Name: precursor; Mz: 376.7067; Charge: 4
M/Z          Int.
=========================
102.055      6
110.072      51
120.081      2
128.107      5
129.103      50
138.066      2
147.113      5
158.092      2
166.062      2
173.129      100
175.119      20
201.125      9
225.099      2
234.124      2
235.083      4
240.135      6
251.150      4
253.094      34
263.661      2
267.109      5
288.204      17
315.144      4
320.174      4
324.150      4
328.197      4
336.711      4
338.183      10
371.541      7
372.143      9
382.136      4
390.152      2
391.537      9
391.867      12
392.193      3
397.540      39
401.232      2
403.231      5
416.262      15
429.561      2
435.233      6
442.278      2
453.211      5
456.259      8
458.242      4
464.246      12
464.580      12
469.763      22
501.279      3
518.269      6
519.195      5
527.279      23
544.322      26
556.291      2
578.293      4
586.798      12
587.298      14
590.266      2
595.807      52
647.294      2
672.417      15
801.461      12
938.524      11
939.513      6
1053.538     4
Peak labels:
mz,ion
175.119,y1
288.204,y2
416.262,y3
544.322,y4
672.417,y5
336.711,y5^2
801.461,y6
401.232,y6^2
938.524,y7
469.763,y7^2
1053.538,y8
527.279,y8^2
595.807,y9^2
397.540,y9^3
435.233,y10^3
464.246,y11^3
201.125,b2
158.092,y1-NH3
328.197,y5-NH3^2
518.269,y8-H2O^2
586.798,y9-H2O^2
587.298,y9-NH3^2
173.129,a2
225.099,internal HD-CO
251.150,internal IH
253.094,internal HD
267.109,internal HE
320.174,internal SIH-H2O
338.183,internal SIH
382.136,internal DHE
390.152,internal HDH
453.211,internal SIHD
519.195,internal HDHE
102.055,imm. E
110.072,imm. H
464.580,y11^3 iso1
Possible identities:
1. ISIHDHEKQQLR, very strong, 99%
Molecular formula: C64H106N22O20; Error: +1.5 ppm; Explained intensity: 77%; Cleavages seen: 11 of 11; Observed mass: 1502.798 Da

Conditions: Biological source: Homo sapiens. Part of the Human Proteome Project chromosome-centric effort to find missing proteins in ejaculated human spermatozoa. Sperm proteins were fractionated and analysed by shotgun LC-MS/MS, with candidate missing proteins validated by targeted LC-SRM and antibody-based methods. Conditions of this sample: material: ejaculated spermatozoa. Proteins were cut into peptides with trypsin. Which fragmentation method? HCD.